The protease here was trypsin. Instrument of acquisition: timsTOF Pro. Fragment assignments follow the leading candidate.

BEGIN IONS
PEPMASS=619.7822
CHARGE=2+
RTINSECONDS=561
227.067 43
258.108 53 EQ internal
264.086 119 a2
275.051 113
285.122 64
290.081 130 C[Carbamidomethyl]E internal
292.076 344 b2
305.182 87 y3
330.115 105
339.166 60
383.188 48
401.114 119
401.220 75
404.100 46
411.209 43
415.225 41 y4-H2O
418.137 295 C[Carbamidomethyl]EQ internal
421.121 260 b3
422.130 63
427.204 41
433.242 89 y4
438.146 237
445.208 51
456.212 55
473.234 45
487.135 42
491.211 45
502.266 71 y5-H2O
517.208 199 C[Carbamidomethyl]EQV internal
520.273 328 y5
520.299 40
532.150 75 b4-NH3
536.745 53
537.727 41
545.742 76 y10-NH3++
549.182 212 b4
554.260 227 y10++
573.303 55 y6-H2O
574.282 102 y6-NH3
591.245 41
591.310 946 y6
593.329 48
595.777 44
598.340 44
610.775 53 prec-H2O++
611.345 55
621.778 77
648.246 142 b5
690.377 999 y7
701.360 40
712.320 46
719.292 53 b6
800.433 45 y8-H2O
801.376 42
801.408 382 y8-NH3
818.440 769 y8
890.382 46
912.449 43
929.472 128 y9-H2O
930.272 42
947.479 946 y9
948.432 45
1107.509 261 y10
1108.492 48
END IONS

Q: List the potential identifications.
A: MC[Carbamidomethyl]EQVASQSAK
Confidence: almost certain

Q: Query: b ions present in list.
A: b2, b3, b4, b5 and b6.

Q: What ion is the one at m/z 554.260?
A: The ion y10++ accounts for m/z 554.260: the last 10 residues (CEQVASQSAK), charge 2+.